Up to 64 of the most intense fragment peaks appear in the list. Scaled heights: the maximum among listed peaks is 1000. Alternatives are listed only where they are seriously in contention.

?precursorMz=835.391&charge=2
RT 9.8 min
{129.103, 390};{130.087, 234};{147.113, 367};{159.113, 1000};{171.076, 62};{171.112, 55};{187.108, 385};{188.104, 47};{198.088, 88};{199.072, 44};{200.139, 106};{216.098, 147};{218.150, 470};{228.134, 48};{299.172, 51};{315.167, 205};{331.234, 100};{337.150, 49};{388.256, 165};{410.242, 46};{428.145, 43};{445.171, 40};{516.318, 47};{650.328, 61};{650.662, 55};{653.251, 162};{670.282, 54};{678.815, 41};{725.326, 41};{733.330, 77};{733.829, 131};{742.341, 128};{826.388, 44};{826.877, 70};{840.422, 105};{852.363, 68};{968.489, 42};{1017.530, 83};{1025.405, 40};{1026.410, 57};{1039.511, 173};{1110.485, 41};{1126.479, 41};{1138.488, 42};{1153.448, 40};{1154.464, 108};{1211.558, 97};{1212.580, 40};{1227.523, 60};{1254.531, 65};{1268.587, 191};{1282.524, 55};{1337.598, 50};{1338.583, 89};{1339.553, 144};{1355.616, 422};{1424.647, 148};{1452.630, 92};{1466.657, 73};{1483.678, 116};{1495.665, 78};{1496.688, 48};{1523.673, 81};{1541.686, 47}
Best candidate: SVQSGGDAQSSQQGLAK with a sodium ion in place of a proton (+21.982 Da) (unlocalised)
Match probability: 0.90
Alternative assignments: -
Taxon: Nitrospira moscoviensis
Labelled peaks:
147.113	y1
218.150	y2
331.234	y3
388.256	y4
516.318	y5
1017.530	y10
1211.558	y12
1268.587	y13
1355.616	y14
1483.678	y15
742.341	y15++
187.108	b2
315.167	b3
653.251	b7
1026.410	b11
1154.464	b12
1282.524	b13
1339.553	b14
1452.630	b15
1523.673	b16
129.103	y1-H2O
130.087	y1-NH3
200.139	y2-H2O
1337.598	y14-H2O
1338.583	y14-NH3
1466.657	y15-NH3
733.330	y15-H2O++
733.829	y15-NH3++
159.113	a2
1126.479	a12
1254.531	a13
1424.647	a15
826.388	p-H2O++
826.877	p-NH3++
171.112	internal GL
188.104	internal QS-CO
198.088	internal QS-H2O
216.098	internal QS
228.134	internal VQ
299.172	internal QGL

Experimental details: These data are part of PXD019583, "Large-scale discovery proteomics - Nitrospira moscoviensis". Species of origin: Nitrospira moscoviensis. Conditions of this sample: strain: M-1; genome: NZ_CP011801.1; material: cells; medium: NOB mineral salts medium with nitrite; setting: membrane bioreactor, steady state; extract: membrane protein fraction (DDM solubilised). enzyme=trypsin. Acquisition was done on Q Exactive.